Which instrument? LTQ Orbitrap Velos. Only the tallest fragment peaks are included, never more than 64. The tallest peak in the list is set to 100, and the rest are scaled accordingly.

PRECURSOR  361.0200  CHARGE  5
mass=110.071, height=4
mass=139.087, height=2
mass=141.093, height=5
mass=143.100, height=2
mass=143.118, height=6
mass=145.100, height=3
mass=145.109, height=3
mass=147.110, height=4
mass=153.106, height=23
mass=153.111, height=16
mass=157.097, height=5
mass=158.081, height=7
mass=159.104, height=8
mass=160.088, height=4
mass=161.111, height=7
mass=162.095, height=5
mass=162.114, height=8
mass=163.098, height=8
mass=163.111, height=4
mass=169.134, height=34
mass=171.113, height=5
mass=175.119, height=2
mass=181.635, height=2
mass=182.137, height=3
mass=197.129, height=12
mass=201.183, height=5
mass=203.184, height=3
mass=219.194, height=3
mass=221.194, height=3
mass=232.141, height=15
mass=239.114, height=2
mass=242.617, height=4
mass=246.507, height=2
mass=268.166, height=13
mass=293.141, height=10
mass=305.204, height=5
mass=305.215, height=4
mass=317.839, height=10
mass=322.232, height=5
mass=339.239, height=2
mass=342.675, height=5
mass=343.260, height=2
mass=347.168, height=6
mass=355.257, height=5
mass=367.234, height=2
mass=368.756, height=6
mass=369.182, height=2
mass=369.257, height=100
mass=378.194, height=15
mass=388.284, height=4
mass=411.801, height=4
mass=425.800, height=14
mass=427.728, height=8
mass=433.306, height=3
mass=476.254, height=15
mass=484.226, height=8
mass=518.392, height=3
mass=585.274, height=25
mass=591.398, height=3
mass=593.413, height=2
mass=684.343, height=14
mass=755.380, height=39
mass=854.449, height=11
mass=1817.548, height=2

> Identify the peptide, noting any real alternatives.
[+304.2054]-K[+304.2054]IPVAVTHDGR - very strong, 99%

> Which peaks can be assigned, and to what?
175.12	y1
232.14	y2
347.17	y3
484.23	y4
242.62	y4²⁺
585.27	y5
293.14	y5²⁺
684.34	y6
342.68	y6²⁺
755.38	y7
378.19	y7²⁺
854.45	y8
427.73	y8²⁺
476.25	y9²⁺
317.84	y9³⁺
369.26	b1²⁺
425.80	b2²⁺
143.12	internal VA-CO
169.13	internal PV-CO
171.11	internal VA
197.13	internal PV
239.11	internal TH
268.17	internal PVA
367.23	internal PVAV
110.07	H immonium
305.22	intact tag